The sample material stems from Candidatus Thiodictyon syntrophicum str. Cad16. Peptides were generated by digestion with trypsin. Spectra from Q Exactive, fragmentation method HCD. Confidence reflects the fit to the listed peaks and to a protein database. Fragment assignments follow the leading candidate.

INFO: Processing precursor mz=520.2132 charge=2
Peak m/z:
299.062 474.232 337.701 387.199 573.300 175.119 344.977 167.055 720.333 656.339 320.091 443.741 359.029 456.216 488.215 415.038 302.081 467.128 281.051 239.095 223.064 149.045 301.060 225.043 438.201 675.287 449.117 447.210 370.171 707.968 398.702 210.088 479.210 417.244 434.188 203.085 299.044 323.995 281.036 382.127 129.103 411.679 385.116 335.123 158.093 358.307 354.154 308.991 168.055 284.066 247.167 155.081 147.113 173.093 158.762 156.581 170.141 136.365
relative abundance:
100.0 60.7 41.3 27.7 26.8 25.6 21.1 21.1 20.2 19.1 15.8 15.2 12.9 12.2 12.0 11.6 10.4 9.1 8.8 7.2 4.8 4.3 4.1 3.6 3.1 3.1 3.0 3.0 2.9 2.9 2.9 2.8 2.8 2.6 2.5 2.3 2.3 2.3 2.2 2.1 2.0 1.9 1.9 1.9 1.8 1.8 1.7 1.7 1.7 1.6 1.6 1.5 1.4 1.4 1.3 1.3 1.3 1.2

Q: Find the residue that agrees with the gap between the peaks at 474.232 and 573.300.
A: A gap of 99.068 fits valine (V), residue mass 99.068.

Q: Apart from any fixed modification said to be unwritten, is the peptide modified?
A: Yes, as follows: oxidation on M3 and oxidation on M4.

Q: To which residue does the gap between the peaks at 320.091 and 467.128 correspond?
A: It works out to 147.037, which fits methionine (M) with oxidation (residue mass 147.035).

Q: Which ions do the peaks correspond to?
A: 158.09 is y1-NH3 | 175.12 is y1 | 302.08 is b3-H2O | 320.09 is b3 | 370.17 is y3-NH3 | 387.20 is y3 | 434.19 is y7 2+ | 449.12 is b4-H2O | 456.22 is y4-H2O | 467.13 is b4 | 474.23 is y4 | 488.22 is precursor-CH4SO 2+ | 573.30 is y5 | 656.34 is y6-CH4SO | 720.33 is y6

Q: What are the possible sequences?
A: DGM[Oxidation]M[Oxidation]VSPDR
Match confidence: 0.99

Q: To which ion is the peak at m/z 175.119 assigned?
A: The ion y1 accounts for m/z 175.119: the last residue (R), charge 1+.